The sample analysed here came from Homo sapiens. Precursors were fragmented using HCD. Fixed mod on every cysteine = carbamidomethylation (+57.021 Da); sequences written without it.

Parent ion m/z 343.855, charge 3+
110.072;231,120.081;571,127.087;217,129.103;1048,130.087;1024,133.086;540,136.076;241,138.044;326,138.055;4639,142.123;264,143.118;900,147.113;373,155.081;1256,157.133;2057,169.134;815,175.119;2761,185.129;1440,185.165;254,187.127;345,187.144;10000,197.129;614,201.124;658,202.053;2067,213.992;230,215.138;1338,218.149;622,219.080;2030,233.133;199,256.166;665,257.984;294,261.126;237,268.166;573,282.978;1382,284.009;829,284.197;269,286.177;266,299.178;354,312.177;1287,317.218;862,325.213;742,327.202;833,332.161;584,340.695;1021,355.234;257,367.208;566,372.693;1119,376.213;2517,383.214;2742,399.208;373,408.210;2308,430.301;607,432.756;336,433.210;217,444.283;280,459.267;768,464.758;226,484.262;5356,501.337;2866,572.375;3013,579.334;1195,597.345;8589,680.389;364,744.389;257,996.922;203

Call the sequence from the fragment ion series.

The uncharged mass of the precursor at m/z 343.855 (3+) is 1028.543 Da.

y ladder (C-terminus first), start = water + proton (19.018):
y1 175.119: +156.101 = R
y2 312.177: +137.058 = H
y3 383.214: +71.037 = A
y4 484.262: +101.048 = T
y5 597.345: +113.083 = L/I
y6 744.389: +147.044 = M(+15.99)
Gap from the last y ion to MH+: 285.16 = perhaps E + R, or V + W (order unknown)

b series, reading in from the N-terminus, initial value a proton (1.007):
b2 215.138: +214.131 = perhaps L/I + T (order unknown)
b3 286.177: +71.039 = A
b4 433.210: +147.033 = M(+15.99)

Sequence with mass gaps: <214.131>AM[Oxidation]LTAHR. Mass does not tell L from I, so L stands for either.

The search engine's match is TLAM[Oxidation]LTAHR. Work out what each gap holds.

214.131 Da is TL, whose residues add up to 214.132.
The peptide's calculated mass is 1028.544 Da.

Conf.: 99%
Assignments:
* 187.144 = a2
* 597.345 = y5
* 484.262 = y4
* 175.119 = y1
* 383.214 = y3
* 376.213 = y7-CH4SO++
* 408.210 = y7++
* 157.133 = int LA-CO
* 219.080 = int AM[Oxidation]
* 185.129 = int LA
* 215.138 = b2
* 312.177 = y2
* 579.334 = y5-H2O
* 372.693 = y6++
* 340.695 = y6-CH4SO++
* 197.129 = b2-H2O
* 332.161 = int LAM[Oxidation]
* 268.166 = b3-H2O
* 399.208 = y7-H2O++
* 299.178 = y5++
* 432.756 = y8-CH4SO++
* 286.177 = b3
* 744.389 = y6
* 261.126 = int M[Oxidation]L
* 110.072 = Imm-H
* 464.758 = y8++
* 433.210 = b4
* 233.133 = int M[Oxidation]L-CO